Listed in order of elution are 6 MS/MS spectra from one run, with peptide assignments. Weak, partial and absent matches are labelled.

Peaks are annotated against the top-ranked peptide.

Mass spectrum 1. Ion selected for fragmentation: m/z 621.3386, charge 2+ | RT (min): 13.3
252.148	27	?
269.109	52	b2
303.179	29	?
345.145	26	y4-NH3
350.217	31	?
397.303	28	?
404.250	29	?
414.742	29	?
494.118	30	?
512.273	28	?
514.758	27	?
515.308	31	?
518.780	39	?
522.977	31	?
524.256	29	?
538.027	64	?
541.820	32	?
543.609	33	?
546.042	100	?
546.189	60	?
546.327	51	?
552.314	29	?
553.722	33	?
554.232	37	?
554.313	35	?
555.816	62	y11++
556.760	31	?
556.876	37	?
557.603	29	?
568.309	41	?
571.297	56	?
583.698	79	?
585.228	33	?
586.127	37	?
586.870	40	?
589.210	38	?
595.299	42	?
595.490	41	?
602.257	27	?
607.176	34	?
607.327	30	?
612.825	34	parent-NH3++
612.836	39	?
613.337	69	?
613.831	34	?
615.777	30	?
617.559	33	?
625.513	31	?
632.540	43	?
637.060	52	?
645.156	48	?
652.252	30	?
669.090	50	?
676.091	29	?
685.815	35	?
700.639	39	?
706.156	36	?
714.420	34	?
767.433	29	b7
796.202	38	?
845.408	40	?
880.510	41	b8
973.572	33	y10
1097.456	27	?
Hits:
1. MHGKTVLITGAN - fairly high, 90%
Calculated monoisotopic mass: 1240.6598 Da
Matched intensity: 11%
Source protein: Retinol dehydrogenase 14 (Rdh14, Q9ERI6)
Protein positions: 42-53

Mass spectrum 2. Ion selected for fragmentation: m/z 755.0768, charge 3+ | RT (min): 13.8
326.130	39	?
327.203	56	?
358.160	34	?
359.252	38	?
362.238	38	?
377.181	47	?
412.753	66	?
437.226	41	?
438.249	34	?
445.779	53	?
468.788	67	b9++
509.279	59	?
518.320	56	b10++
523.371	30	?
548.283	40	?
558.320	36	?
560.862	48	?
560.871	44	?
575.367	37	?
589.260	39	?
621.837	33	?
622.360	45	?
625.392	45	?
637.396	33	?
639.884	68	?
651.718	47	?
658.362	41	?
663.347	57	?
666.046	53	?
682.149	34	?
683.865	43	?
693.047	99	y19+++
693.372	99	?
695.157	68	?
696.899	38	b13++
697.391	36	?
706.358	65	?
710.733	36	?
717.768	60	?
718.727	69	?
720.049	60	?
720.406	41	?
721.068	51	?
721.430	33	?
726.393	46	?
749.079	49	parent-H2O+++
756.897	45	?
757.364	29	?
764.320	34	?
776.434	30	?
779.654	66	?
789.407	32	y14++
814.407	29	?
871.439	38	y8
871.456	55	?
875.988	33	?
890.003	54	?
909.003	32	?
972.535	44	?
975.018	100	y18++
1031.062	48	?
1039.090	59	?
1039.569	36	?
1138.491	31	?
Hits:
1. SVKAKTAHIVLEDGTKMKGYS - fairly high, 90%
Calculated monoisotopic mass: 2262.2042 Da
Matched intensity: 16%
Source protein: Carbamoyl-phosphate synthase [ammonia], mitochondrial (Cps1, Q8C196)
Protein positions: 40-60

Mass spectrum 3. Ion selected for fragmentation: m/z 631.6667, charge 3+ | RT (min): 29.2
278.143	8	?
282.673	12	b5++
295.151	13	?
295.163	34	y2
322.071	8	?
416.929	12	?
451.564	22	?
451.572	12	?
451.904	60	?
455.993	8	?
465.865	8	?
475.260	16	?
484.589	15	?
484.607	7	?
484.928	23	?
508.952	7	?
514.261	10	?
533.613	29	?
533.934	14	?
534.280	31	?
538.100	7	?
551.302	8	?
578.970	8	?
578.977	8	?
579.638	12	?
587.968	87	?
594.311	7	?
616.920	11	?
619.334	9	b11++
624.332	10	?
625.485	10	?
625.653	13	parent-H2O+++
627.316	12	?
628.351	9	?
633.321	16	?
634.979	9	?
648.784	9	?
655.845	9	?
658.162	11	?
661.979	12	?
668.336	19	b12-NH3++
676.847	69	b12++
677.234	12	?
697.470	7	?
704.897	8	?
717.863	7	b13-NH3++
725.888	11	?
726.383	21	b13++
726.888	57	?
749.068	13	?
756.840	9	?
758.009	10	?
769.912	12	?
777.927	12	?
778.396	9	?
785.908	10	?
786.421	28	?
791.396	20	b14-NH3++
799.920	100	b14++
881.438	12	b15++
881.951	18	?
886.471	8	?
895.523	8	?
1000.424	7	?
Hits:
1. RRPPGREAYPGDVFYL - fairly high, 90%
Calculated monoisotopic mass: 1891.9693 Da
Matched intensity: 28%
Source protein: ATP synthase F(1) complex subunit alpha, mitochondrial (Atp5f1a, Q03265)
Protein positions: 329-344

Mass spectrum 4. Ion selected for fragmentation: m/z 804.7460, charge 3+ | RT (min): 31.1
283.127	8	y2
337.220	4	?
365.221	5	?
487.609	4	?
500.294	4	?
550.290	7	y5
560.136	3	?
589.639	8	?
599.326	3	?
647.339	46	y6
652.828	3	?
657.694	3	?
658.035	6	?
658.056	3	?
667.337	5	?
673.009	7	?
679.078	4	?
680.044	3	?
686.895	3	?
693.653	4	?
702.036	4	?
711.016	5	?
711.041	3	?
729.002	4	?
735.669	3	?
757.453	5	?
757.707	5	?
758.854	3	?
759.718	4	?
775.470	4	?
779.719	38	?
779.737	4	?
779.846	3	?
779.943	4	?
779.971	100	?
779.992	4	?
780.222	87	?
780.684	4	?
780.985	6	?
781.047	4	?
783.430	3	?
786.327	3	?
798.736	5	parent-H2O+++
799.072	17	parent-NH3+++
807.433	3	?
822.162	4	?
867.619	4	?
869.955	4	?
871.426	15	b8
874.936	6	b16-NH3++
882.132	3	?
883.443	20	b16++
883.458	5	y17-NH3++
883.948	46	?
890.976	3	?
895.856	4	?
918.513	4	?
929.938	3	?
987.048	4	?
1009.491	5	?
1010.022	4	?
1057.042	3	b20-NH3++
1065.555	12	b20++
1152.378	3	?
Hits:
1. HISYEAGILENPKNQAPPGLYT - low, 60%

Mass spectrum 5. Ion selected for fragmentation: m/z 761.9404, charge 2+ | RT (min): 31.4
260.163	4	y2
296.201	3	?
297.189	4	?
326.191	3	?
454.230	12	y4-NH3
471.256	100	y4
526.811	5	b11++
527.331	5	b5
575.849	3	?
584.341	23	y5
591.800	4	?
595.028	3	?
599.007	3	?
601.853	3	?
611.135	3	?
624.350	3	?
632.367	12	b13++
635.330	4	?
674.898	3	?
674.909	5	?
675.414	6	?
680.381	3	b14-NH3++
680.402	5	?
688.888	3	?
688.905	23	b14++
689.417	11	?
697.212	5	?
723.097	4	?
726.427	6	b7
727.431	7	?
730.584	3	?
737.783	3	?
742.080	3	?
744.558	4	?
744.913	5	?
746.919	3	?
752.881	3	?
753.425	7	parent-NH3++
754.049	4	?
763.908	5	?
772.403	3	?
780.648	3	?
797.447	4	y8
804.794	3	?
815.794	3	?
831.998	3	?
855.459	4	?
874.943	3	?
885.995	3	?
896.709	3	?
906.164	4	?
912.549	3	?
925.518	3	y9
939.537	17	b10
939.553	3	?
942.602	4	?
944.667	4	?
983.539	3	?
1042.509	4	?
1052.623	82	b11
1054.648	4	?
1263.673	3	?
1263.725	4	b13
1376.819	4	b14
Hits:
1. GRVTIAQGGVLPNIQ - high, 99%
Calculated monoisotopic mass: 1521.8627 Da
Matched intensity: 64%

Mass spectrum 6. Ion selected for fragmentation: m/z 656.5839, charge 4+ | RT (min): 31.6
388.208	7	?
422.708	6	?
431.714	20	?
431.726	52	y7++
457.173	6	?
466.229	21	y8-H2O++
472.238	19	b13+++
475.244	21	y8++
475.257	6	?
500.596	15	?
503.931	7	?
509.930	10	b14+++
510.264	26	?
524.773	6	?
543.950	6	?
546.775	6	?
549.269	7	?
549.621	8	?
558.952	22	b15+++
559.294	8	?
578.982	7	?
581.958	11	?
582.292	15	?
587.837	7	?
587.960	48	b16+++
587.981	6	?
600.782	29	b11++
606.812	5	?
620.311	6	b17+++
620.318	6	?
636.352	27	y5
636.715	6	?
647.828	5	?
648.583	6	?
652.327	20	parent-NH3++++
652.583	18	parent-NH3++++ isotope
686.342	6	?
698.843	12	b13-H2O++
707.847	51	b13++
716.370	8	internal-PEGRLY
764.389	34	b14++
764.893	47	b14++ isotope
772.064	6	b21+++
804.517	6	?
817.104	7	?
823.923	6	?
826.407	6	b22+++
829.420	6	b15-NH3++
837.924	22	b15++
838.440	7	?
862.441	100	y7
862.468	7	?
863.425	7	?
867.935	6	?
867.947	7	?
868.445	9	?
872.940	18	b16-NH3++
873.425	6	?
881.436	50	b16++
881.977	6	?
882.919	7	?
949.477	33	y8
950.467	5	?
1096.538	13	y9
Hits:
1. (ac)-SRGSSAGFDRHITIFSPEGRLYQ - fairly high, 90%
Calculated monoisotopic mass: 2622.2939 Da
Matched intensity: 70%
Source protein: Proteasome subunit alpha type-6 (Psma6, Q9QUM9)
Protein positions: 2-24

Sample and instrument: This one is from Mus musculus. Take into account that no protease digestion was applied to these peptides. For these measurements the instrument was timsTOF HT.